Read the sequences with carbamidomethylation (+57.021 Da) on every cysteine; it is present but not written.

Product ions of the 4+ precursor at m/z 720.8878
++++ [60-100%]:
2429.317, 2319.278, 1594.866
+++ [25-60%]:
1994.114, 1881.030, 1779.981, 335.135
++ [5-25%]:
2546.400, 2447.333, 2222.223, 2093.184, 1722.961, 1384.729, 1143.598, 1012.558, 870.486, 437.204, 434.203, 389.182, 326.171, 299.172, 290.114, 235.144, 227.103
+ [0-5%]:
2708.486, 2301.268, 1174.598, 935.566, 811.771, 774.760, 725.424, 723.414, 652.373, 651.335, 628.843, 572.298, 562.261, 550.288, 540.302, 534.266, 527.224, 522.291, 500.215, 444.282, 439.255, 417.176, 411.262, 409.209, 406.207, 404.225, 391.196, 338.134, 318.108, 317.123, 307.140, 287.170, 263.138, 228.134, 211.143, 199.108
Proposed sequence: GNYVQPEVITGKPIPIGGSLGRNEATGR
Estimated probability: 90%
Modifications: none | Molecular formula: C125H206N38O40 | Calculated mass: 2879.5254 Da | Share of listed intensity explained: 84% | Bond coverage: 13 of 27 | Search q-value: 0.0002 | Source protein: Glutamate dehydrogenase (gdhA, A0A060HPJ2) | Position in protein: 166-193 | Neutral mass: 2879.522 Da | Order taken from the database: G1-Y3, P13-I14, P15-I16, G17-E24, A25-R28
Assigned peaks:
y4 404.225
y12 1174.598
y14 +PI 1384.729
y16 +PI 1594.866
y17 +K 1722.961
y18 +G 1779.981
y19 +T 1881.030
y20 +I 1994.114
y21 +V 2093.184
y22 +E 2222.223
y23 +P 2319.278
y24 +Q 2447.333
y25 +V 2546.400
b3 +GNY 335.135
b4 +V 434.203
b5 +Q 562.261
y11-18(2+) 550.288
y23-18 2301.268
y24-18 2429.317
b3-18 317.123
b3-17 318.108
b4-17 417.176
a3 307.140
a4 406.207
a5 534.266
internal PE-28 199.108
internal PI 211.143
internal PE 227.103
internal VQ 228.134
internal YV-28 235.144
internal YV 263.138
internal TGK 287.170
internal PEV 326.171
internal YVQ 391.196
internal PEVI 439.255
internal PEVIT 540.302

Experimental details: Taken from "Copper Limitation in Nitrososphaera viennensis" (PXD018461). Sample origin: Nitrososphaera viennensis EN76. Conditions of this sample: strain: EN76; material: cells; treatment: copper limitation (TETA chelator); time: 13 days; extract: TRIzol protein extract. Cleaved with trypsin. The instrument was Q Exactive Plus. The software merged each recognised isotope cluster into one peak at charge 1.